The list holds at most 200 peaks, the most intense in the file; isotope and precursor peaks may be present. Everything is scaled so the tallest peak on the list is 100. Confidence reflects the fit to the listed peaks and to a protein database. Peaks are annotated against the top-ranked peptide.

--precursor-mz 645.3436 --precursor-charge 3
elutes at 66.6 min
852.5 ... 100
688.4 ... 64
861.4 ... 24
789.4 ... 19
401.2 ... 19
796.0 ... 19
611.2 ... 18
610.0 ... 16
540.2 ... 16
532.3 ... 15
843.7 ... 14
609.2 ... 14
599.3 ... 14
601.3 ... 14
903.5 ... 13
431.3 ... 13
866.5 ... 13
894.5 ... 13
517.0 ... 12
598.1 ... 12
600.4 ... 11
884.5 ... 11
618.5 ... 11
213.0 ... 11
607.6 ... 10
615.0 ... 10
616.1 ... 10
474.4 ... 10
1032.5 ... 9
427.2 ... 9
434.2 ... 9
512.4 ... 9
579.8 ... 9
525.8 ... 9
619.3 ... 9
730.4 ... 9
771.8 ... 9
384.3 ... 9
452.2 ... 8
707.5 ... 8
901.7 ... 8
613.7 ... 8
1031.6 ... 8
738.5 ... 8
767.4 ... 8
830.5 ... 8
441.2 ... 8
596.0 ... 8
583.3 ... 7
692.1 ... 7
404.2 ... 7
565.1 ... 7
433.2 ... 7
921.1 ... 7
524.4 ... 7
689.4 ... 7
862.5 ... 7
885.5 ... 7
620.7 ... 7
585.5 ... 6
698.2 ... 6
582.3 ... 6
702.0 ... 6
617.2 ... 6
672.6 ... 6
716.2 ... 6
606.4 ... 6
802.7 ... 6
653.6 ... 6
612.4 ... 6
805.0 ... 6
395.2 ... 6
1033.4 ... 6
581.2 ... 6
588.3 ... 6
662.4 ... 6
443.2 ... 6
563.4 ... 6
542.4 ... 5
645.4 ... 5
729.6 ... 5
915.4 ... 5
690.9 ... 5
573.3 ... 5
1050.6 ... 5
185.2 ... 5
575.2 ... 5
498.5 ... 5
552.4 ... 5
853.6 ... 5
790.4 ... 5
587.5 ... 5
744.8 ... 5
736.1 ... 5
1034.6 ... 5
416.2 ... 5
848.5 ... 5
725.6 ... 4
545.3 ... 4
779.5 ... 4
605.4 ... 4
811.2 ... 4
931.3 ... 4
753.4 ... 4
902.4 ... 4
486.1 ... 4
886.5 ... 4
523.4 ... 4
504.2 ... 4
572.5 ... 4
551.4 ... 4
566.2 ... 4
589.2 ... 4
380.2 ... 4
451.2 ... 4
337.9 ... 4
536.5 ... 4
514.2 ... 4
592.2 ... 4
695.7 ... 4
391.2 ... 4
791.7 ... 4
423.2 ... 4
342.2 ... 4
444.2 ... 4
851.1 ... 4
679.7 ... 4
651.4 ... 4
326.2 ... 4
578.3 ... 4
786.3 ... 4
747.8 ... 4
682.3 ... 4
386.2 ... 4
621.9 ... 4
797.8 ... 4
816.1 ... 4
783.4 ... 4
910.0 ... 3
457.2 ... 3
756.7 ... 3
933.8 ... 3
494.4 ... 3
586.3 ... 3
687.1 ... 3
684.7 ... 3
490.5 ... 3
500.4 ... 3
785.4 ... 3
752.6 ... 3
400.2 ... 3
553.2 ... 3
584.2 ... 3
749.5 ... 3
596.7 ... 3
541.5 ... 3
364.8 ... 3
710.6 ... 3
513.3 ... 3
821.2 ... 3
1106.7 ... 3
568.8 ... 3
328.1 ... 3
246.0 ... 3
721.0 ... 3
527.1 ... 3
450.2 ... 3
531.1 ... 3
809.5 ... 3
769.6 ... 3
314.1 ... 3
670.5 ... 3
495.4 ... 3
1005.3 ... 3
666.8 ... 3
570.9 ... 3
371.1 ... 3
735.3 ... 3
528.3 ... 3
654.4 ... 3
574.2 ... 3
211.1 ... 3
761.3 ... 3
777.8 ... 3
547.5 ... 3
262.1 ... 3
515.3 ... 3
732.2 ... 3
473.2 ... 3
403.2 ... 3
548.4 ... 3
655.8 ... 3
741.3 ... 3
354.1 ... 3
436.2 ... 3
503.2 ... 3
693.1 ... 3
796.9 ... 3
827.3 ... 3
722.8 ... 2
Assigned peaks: 404.2 is y4; 532.3 is y5; 688.4 is y7; 789.4 is y8; 903.5 is y9; 452.2 is y9 2+; 525.8 is y10 2+; 861.4 is y17 2+; 213.0 is b2; 326.2 is b3; 540.2 is b5; 611.2 is b6; 785.4 is b8; 884.5 is b9; 1031.6 is b10; 894.5 is b18 2+; 738.5 is y15-H2O 2+; 852.5 is y17-H2O 2+; 615.0 is b12-H2O 2+; 512.4 is a5; 612.4 is b6 13C; 689.4 is y7 13C; 790.4 is y8 13C; 885.5 is b9 13C
Best candidate: IVLDVASSVFNTGVQEGAK (prob. 99%)
PTMs: none
Calculated monoisotopic mass: 1933.0157 Da
Precursor error: -3.5 ppm
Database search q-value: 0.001
Precursor neutral mass: 1933.009 Da
Order taken from the database: I1-V2, D4-V5, G13-V14, E16-A18

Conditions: Proteins were subjected to digestion with trypsin. Mass spectrometer: LTQ Orbitrap Elite. Fragmentation method: CID. Low-resolution MS/MS; allow 0.5 m/z on fragment masses.